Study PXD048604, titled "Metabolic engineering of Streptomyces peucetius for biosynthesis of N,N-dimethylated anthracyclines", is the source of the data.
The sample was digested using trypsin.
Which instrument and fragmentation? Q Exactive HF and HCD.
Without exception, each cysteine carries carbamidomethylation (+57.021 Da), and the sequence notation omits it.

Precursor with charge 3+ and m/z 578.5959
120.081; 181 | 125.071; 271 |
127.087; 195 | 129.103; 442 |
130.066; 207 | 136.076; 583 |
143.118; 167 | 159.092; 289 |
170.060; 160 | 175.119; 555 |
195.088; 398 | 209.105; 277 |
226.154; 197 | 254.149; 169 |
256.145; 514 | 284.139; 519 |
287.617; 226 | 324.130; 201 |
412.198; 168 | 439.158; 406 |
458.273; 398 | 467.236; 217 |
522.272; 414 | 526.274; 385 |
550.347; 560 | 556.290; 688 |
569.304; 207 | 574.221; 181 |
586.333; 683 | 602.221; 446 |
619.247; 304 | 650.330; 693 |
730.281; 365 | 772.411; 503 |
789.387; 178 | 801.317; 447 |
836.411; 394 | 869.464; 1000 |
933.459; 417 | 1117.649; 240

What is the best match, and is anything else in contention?
* GHEDYQAPWQVM(ox)TR [almost certain, 99%]

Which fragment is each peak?
136.076 → Imm-Y
159.092 → Imm-W
175.119 → y1
195.088 → b2
324.130 → b3
412.198 → int PWQ
439.158 → b4
458.273 → y4-CH4SO
467.236 → y7^2
522.272 → y4
586.333 → y5-CH4SO
602.221 → b5
650.330 → y5
730.281 → b6
772.411 → y6-CH4SO
801.317 → b7
836.411 → y6
869.464 → y7-CH4SO
933.459 → y7